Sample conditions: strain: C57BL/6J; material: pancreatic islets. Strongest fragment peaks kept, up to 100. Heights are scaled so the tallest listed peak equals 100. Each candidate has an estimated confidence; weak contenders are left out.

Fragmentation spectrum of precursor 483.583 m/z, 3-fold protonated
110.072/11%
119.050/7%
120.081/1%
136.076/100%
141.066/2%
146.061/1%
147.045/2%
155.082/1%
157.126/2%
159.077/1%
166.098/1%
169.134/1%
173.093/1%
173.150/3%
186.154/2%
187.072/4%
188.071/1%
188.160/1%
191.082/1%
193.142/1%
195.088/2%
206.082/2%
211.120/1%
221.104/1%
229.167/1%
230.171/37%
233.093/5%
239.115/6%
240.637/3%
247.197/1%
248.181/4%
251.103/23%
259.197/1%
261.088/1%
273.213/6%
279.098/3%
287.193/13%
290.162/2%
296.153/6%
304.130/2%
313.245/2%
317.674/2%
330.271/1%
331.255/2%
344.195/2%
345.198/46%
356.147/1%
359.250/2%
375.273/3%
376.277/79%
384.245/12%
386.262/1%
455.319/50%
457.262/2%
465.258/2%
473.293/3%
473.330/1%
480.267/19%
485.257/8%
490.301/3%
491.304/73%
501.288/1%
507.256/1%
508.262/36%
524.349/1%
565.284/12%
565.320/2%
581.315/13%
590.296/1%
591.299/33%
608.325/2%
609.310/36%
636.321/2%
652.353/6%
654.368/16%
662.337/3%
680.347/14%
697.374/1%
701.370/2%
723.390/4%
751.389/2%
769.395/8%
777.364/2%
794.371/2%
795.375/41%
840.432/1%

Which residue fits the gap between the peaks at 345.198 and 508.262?
The gap equals 163.064 and corresponds to tyrosine (Y), which has a residue mass of 163.063.

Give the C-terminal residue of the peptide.
K (lysine).

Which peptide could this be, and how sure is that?
(+229.16)-N(+0.98)YTADYDK(+229.16), 99%

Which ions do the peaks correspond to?
immonium Y = 136.076, int. TA-H2O = 155.082, int. AD-CO = 159.077, int. TA = 173.093, int. AD = 187.072, intact tag = 230.171, int. DY-CO = 251.103, int. DY = 279.098, b1+ = 345.198, y1-NH3+ = 359.250, y1+ = 376.277, y2-H2O+ = 473.293, a2+ = 480.267, y2+ = 491.304, b2+ = 508.262, a3+ = 581.315, b3-H2O+ = 591.299, b3+ = 609.310, a4+ = 652.353, y3+ = 654.368, b4-H2O+ = 662.337, b4+ = 680.347, y4-H2O+ = 751.389, y4+ = 769.395, b5-H2O+ = 777.364, b5+ = 795.375, y5+ = 840.432